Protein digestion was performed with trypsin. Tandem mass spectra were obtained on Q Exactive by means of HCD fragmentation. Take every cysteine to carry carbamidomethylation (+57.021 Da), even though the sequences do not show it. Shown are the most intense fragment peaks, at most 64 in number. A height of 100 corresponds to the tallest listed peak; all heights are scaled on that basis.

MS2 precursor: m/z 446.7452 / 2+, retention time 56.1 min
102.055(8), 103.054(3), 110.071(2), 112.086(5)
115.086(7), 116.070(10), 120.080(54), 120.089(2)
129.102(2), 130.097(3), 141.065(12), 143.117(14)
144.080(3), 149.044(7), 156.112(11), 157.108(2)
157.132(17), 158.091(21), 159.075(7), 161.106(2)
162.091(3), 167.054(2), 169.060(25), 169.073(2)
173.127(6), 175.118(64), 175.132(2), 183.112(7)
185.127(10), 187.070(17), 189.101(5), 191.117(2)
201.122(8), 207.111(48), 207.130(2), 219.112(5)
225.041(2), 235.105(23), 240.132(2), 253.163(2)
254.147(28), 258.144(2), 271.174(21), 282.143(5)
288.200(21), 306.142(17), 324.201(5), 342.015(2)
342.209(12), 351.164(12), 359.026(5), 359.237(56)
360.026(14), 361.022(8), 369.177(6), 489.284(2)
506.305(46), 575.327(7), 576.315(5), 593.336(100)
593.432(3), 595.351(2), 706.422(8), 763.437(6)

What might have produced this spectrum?
EGISFALR
Confidence in the match: near certain
Other contenders: none

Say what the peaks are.
y1 +R at 175.118, y2 +L at 288.200, y3 +A at 359.237, y4 +F at 506.305, y5 +S at 593.336, y6 +I at 706.422, y7 +G at 763.437, b2 +EG at 187.070, y1-H2O at 157.108, y1-NH3 at 158.091, y2-NH3 at 271.174, y3-NH3 at 342.209, y5-H2O at 575.327, y5-NH3 at 576.315, b2-H2O at 169.060, b3-H2O at 282.143, b4-H2O at 369.177, a1 at 102.055, a2 at 159.075, int AL-CO at 157.132, int IS-CO at 173.127, int IS-H2O at 183.112, int AL at 185.127, int FA-CO at 191.117, int IS at 201.122, int SF-CO at 207.111, int FA at 219.112, int SF at 235.105, int GIS-H2O at 240.132, int GIS at 258.144, int SFA at 306.142, imm. R-NH3 at 112.086, imm. F at 120.080

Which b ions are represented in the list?
b2.

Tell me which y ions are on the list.
y1, y2, y3, y4, y5, y6 and y7.

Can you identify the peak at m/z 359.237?
The peak at m/z 359.237 is assigned to y3, which represents the last 3 residues (ALR), charge 1+.

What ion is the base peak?
The annotation at m/z 593.336 is y5, which stands for the last 5 residues (SFALR), charge 1+.